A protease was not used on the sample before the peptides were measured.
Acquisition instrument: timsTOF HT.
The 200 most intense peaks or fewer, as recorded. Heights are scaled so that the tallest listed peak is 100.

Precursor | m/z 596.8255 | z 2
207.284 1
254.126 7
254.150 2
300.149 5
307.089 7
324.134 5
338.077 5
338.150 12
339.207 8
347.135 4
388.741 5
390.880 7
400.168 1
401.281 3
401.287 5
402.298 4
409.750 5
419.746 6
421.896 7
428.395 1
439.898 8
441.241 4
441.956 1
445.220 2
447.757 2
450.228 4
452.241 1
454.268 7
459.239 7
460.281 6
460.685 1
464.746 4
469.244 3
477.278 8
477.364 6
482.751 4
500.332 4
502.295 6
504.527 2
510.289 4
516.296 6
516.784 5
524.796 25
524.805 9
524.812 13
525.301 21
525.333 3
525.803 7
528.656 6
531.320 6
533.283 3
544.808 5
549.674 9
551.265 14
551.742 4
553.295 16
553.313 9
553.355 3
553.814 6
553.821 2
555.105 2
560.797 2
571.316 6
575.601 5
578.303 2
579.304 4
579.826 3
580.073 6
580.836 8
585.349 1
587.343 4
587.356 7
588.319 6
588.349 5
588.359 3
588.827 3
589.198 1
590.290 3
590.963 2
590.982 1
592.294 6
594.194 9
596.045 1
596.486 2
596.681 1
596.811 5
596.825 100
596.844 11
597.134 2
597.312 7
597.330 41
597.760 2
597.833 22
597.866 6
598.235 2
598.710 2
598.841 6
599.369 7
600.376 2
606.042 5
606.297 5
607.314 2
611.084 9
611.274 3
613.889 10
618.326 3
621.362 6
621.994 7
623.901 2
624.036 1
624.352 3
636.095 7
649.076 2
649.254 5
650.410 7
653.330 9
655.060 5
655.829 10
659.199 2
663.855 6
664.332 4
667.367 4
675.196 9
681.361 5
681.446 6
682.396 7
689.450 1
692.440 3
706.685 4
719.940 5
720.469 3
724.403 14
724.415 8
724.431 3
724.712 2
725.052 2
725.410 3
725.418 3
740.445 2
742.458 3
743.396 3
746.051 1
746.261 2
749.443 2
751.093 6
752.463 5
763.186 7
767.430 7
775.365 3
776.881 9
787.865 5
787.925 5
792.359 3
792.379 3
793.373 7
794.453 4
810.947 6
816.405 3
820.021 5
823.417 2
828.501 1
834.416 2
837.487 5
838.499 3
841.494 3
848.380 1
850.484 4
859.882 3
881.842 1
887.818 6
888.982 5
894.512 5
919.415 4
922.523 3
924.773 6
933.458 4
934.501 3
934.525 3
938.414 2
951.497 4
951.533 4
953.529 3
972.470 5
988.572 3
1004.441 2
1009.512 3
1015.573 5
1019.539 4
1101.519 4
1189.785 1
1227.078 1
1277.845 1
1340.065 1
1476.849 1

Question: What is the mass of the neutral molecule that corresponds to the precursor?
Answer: (m/z − 1.00728) × 2 = 1191.636 Da.

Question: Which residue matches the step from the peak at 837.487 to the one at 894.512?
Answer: The spacing comes out at 57.025. That corresponds to glycine (G), residue mass 57.021.

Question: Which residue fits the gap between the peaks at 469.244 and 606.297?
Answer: The interval measures 137.053 and matches histidine (H), residue mass 137.059.

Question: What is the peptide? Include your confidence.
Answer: SGPGGLHADLLR - 0.99

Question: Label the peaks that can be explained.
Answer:
338.150	b5-H2O
401.287	y3
441.241	a6
447.757	y8 2+
469.244	b6
524.796	y10 2+
525.301	y10 2+ M+1
525.803	y10 2+ M+2
553.313	y11 2+
553.814	y11 2+ M+1
578.303	a7
587.356	y5
588.319	prec-NH3 2+
588.359	y5 M+1
596.825	prec 2+
606.297	b7
724.415	y6
792.359	b9
837.487	y7
894.512	y8
934.501	y9-NH3
951.533	y9